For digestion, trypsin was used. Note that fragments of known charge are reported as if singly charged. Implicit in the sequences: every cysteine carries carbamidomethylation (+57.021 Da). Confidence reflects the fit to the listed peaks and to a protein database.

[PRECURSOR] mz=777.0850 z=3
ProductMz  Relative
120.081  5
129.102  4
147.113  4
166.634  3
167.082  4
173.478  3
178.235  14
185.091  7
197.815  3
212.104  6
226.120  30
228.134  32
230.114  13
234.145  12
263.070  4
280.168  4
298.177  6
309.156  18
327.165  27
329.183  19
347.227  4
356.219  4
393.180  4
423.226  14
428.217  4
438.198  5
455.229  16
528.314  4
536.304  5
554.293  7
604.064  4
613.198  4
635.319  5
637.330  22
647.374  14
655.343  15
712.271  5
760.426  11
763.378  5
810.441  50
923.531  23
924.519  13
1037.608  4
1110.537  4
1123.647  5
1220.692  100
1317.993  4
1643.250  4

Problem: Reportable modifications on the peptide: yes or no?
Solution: No reportable modification.

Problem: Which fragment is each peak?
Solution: y1-H2O (129.102), y1 (147.113), internal-PS-H2O (167.082), internal-PS (185.091), internal-QT-H2O (212.104), internal-PQ (226.120), b2 (228.134), internal-QT (230.114), y2 (234.145), internal-PSI-H2O (280.168), internal-PSI (298.177), internal-QTP-H2O (309.156), internal-QTP (327.165), b3 (329.183), y3 (347.227), internal-YTQ (393.180), internal-TPQT (428.217), internal-QTPQ (455.229), y5-H2O (528.314), b5 (554.293), b6-H2O (637.330), y6 (647.374), b6 (655.343), y7 (810.441), y8 (923.531), y10 (1123.647), y11 (1220.692)

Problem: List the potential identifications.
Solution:
- VQTPQTPQTQPSILYTQALSK 0.99

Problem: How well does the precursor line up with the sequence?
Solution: m/z calculated: 777.0848. Resulting error: +0.3 ppm.